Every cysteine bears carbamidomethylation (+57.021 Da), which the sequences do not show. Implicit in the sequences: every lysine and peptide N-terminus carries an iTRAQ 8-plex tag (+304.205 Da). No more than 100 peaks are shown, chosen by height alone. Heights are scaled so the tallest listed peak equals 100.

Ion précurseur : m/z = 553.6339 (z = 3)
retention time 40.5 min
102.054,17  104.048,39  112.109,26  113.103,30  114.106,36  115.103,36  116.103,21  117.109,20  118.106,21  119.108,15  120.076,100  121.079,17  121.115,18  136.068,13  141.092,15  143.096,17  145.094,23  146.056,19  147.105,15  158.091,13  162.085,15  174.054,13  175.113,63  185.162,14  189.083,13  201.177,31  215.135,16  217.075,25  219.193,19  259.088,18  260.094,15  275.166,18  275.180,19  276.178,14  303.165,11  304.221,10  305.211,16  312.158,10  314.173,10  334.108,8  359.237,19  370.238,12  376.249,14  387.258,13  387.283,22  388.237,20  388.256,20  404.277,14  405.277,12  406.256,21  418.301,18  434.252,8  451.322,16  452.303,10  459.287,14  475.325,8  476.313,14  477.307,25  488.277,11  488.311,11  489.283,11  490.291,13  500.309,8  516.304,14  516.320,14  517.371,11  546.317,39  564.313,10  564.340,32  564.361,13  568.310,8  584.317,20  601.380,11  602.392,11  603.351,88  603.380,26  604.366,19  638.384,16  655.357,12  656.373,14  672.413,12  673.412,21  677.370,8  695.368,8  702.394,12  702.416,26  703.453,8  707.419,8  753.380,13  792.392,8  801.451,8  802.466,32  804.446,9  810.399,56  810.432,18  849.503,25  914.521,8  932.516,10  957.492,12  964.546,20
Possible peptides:
1. TASMDFVSELVR, probability 99%
Modifications: only the fixed ones
Elemental formula: C65[13C]7H119N18[15N]O23S
Precursor error: +8.8 ppm
Explained intensity: 32%
Backbone bonds with an ion: 8 of 11
Assigned peaks: y4 = 516.320, y5 = 603.351, y6 = 702.416, b1 = 406.256, b2 = 477.307, b3 = 564.340, b4 = 695.368, b5 = 810.399, y1-NH3 = 158.091, y3-NH3 = 370.238, b2-H2O = 459.287, b3-H2O = 546.317, b4-H2O = 677.370, b5-H2O = 792.392, int(SMD) = 334.108, imm(E) = 102.054, cleaved tag = 305.211, reporter ion = 113.103, reporter ion = 114.106, reporter ion = 115.103, reporter ion = 116.103, reporter ion = 117.109, reporter ion = 118.106, reporter ion = 119.108, reporter ion = 121.115

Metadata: Material from Arachis hypogaea was analysed. Experimental condition: run type: fraction series; material: shell; extract: high-pH reversed-phase peptide fraction; itraq channels: mixed treatment conditions. The protease used was trypsin. The measurements were made on TripleTOF 5600.